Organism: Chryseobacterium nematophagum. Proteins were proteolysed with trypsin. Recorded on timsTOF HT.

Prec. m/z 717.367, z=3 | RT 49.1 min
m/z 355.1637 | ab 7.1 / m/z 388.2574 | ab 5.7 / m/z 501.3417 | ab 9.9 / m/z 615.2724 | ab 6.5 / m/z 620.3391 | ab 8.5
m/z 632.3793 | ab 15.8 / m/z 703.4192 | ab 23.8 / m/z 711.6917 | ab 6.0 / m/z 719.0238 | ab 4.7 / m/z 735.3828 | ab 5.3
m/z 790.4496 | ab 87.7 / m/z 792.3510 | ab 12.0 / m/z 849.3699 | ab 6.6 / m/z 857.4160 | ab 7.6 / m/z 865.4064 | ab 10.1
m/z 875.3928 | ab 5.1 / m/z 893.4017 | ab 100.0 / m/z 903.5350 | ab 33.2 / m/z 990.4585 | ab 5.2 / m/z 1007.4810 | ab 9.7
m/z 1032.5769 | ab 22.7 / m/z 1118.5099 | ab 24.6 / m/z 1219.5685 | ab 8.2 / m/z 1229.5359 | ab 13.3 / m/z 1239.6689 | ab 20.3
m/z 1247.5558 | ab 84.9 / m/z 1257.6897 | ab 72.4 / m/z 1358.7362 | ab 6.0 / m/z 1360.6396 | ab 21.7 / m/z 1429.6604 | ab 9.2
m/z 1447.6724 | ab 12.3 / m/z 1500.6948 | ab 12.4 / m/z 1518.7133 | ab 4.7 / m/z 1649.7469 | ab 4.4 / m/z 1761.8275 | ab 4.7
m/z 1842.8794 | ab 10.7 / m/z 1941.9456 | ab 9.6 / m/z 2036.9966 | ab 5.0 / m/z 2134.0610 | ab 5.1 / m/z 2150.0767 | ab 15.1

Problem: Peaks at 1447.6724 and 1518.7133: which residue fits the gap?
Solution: The difference is 71.0409, which corresponds to alanine (A), residue mass 71.0371.

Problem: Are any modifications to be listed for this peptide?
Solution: None to report.

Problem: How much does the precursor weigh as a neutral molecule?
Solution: M = (m/z − 1.00728) × 3 = 2149.079 Da.

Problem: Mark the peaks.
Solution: 388.2574 = y3 | 501.3417 = y4 | 632.3793 = y5 | 703.4192 = y6 | 790.4496 = y7 | 903.5350 = y8 | 1032.5769 = y9 | 1257.6897 = y11 | 1358.7362 = y12 | 2036.9966 = y17 | 792.3510 = b6 | 893.4017 = b7 | 990.4585 = b8 | 1118.5099 = b9 | 1247.5558 = b10 | 1360.6396 = b11 | 1447.6724 = b12 | 1518.7133 = b13 | 1649.7469 = b14 | 1239.6689 = y11-H2O | 620.3391 = y11-H2O++ | 875.3928 = b7-H2O | 1229.5359 = b10-H2O | 615.2724 = b10-H2O++ | 1429.6604 = b12-H2O | 1500.6948 = b13-H2O | 865.4064 = a7 | 1219.5685 = a10 | 711.6917 = p-NH3+++ | 2150.0767 = p | 355.1637 = internal PQE

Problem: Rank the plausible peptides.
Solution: IDDREYTPQEISAMILQK
How sure: 99%

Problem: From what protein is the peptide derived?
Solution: Chaperone protein DnaK (dnaK, A0A3M7LBM4), residues 103 to 120.

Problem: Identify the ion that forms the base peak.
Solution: The ion at m/z 893.4017 is b7, corresponding to the first 7 residues (IDDREYT), charge 1+.

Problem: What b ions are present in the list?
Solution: b6, b7, b8, b9, b10, b11, b12, b13 and b14.